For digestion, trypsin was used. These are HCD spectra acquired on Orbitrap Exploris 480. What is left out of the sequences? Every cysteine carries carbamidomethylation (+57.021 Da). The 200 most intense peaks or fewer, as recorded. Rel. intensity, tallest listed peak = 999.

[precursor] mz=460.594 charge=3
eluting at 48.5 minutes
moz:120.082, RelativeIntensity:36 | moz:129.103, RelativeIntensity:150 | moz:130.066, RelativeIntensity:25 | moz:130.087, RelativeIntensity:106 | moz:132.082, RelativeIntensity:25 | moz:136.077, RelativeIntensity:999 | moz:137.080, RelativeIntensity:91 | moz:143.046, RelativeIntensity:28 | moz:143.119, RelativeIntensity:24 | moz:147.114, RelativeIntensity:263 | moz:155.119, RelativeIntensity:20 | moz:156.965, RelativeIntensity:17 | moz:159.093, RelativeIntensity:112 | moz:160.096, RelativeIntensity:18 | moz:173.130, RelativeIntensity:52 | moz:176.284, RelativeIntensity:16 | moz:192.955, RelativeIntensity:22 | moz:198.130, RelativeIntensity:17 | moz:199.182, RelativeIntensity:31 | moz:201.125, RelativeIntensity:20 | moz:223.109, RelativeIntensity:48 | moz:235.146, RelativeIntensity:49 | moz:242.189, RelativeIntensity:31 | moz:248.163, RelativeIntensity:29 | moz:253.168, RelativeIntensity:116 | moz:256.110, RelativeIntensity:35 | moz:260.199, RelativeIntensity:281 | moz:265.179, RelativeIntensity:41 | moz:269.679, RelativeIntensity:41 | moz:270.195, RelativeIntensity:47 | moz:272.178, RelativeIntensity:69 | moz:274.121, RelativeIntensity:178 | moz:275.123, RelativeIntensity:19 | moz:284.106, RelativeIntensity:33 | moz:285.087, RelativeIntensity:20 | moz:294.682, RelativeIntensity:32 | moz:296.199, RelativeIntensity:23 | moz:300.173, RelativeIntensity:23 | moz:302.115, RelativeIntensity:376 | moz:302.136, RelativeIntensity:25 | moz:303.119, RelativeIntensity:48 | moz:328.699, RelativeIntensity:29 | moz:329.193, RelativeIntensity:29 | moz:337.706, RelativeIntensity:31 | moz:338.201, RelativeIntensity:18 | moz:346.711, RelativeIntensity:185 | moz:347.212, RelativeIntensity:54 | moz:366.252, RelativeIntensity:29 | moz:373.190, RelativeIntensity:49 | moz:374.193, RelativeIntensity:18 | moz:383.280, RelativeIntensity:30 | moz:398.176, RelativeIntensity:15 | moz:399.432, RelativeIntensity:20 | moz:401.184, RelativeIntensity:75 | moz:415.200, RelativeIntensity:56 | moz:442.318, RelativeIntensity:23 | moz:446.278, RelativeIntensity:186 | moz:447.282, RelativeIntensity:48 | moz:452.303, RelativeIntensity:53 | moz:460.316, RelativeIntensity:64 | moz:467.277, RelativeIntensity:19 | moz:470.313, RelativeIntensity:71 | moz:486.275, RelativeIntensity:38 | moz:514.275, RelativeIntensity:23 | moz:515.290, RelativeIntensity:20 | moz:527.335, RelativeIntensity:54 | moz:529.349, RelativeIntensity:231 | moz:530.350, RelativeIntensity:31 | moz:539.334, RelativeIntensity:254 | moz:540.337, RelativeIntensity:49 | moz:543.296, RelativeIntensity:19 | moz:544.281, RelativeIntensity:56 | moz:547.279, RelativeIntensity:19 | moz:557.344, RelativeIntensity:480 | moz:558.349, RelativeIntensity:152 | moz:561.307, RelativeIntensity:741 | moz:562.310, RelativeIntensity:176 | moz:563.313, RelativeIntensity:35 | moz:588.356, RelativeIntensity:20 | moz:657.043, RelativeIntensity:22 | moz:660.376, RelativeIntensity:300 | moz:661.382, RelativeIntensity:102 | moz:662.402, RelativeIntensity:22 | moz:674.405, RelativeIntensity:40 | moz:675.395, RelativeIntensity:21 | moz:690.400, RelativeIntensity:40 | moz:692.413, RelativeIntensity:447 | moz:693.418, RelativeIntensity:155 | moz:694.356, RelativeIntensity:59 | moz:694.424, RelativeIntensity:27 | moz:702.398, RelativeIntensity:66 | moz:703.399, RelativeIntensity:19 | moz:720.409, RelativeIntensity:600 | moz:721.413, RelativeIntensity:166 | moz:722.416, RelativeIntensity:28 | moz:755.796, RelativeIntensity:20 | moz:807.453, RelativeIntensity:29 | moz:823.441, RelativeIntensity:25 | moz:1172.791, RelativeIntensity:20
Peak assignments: y1+ +K = 147.114, y2+ +I = 260.199, y3+ +W = 446.278, y4+ +N[+0.9840] = 561.307, y5+ +V = 660.376, y6+ +Y = 823.441, b2+ +LR = 270.195, b3+ +I = 383.280, b4+ +S = 470.313, b5+ +S = 557.344, b6+ +Y = 720.409, y1-H2O+ = 129.103, y1-NH3+ = 130.087, y2-H2O+ = 242.189, y4-H2O+ = 543.296, y4-NH3+ = 544.281, b2-NH3+ = 253.168, b3-NH3+ = 366.252, b4-H2O+ = 452.303, b5-H2O+ = 539.334, b6-H2O+ = 702.398, a4+ = 442.318, a5+ = 529.349, a6+ = 692.413, int IS-CO = 173.130, int IS = 201.125, int WI-CO = 272.178, int N[+0.9840]W-CO = 274.121, int WI = 300.173, int N[+0.9840]W = 302.115, int VN[+0.9840]W = 401.184, int N[+0.9840]WI = 415.200, imm(Y) = 136.077, imm(W) = 159.093, imm(Y) iso1 = 137.080, imm(W) iso1 = 160.096, int N[+0.9840]W-CO iso1 = 275.123, int N[+0.9840]W iso1 = 303.119, y3+ iso1 = 447.282, a5+ iso1 = 530.350, b5-H2O+ iso1 = 540.337, b5+ iso1 = 558.349, y4+ iso1 = 562.310, y4+ iso2 = 563.313, y5+ iso1 = 661.382, a6+ iso1 = 693.418, a6+ iso2 = 694.424, b6-H2O+ iso1 = 703.399, b6+ iso1 = 721.413, b6+ iso2 = 722.416
Candidates:
#1 LRISSYVN[+0.9840]WIK (high, 99%)
Intensity explained: 83%
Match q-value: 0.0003
Measured neutral mass: 1378.760 Da